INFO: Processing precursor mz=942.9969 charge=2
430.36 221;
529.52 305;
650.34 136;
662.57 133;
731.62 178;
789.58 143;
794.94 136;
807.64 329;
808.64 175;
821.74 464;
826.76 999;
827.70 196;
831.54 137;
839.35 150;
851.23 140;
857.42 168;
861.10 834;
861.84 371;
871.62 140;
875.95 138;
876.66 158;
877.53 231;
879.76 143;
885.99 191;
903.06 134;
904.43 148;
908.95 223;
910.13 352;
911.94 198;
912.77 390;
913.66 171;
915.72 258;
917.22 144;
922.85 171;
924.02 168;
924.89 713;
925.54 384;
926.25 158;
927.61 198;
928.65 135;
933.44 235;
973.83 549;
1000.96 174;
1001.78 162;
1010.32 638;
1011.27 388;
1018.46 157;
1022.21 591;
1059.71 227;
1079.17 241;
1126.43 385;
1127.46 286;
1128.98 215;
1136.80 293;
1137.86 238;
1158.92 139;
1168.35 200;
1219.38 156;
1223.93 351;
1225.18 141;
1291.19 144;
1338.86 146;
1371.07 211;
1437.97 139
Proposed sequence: DQIGTFSYFPSLLLQR
Confidence: good, 90%
Modifications: none
Elemental formula: C88H133N21O25
Monoisotopic mass: 1883.9781 Da
Mass error: +0.6 ppm
Share of listed intensity explained: 29%
Precursor neutral mass: 1883.979 Da
Residues whose order the peaks leave open: D1-Q2, I3-T5, P10-L12, L13-R16
Assignments: 529.52 is y(4) | 662.57 is b(6) | 731.62 is b(7)-H2O | 821.74 is y(14)^2 | 826.76 is y(7) | 827.70 is y(7) M+1 | 912.77 is b(8) | 913.66 is b(8) M+1 | 973.83 is y(8) | 1059.71 is b(9) | 1136.80 is y(9) | 1137.86 is y(9) M+1 | 1223.93 is y(10) | 1338.86 is b(12)-H2O | 1371.07 is y(11)

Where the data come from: Sample: Selaginella moellendorffii. Experimental condition: run type: fraction series; material: green tissue; extract: native protein extract, size exclusion chromatography; fraction: SEC fraction 30. Cleaved with trypsin. Mass spectrometer used: Orbitrap Fusion Lumos. Low-resolution MS/MS; allow 0.5 m/z on fragment masses.